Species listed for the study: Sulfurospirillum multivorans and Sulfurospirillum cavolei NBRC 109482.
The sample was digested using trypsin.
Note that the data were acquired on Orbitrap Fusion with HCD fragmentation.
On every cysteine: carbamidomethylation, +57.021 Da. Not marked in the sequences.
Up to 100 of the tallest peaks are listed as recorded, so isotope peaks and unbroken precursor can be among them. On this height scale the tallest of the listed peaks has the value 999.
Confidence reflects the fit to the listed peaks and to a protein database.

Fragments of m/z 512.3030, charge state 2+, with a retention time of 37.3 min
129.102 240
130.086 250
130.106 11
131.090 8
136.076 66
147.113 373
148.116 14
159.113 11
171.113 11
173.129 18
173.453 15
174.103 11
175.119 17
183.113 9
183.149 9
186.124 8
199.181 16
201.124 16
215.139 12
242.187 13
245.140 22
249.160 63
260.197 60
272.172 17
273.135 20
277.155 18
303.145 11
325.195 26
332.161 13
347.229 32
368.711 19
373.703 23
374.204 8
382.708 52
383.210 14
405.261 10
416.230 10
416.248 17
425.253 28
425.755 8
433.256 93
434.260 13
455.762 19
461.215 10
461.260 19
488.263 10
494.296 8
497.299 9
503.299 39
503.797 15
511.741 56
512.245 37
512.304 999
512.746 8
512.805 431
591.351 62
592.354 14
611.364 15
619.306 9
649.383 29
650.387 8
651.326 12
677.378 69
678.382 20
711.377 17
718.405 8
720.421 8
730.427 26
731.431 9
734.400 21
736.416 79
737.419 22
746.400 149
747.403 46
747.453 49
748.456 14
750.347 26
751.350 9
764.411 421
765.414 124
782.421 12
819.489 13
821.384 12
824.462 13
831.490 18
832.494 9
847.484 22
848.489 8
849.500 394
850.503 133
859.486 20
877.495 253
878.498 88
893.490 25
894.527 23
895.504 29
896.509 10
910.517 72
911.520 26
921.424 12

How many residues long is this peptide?
8 residues in total.

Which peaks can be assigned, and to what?
129.102 y1-H2O+; 130.086 y1-NH3+; 130.106 y1-H2O+ isotope; 131.090 y1-NH3+ isotope; 136.076 imm Y; 147.113 y1+; 148.116 y1+ isotope; 173.129 internal SI-CO; 183.113 internal SI-H2O; 201.124 internal SI; 242.187 y2-H2O+; 249.160 a2+; 260.197 y2+; 277.155 b2+; 332.161 internal PFS; 347.229 y3+; 373.703 b6-H2O++; 374.204 b6-H2O++ isotope; 382.708 b6++; 383.210 b6++ isotope; 405.261 a3+; 416.230 b3-NH3+; 433.256 b3+; 434.260 b3+ isotope; 455.762 y7++; 488.263 internal RPFS; 494.296 y4+; 503.299 prec-H2O++; 503.797 prec-H2O++ isotope; 512.304 prec++; 512.805 prec++ isotope; 591.351 y5+; 592.354 y5+ isotope; 649.383 a5+; 650.387 a5+ isotope; 677.378 b5+; 678.382 b5+ isotope; 730.427 y6-NH3+; 731.431 y6-NH3+ isotope; 736.416 a6+; 737.419 a6+ isotope; 746.400 b6-H2O+; 747.403 b6-H2O+ isotope; 747.453 y6+; 748.456 y6+ isotope; 764.411 b6+; 765.414 b6+ isotope; 849.500 a7+; 850.503 a7+ isotope; 859.486 b7-H2O+; 877.495 b7+; 878.498 b7+ isotope; 893.490 y7-NH3+; 910.517 y7+; 911.520 y7+ isotope

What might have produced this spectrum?
1. LYRPFSIK 99%

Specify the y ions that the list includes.
y1, y2, y3, y4, y5, y6 and y7.

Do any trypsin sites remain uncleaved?
It has none.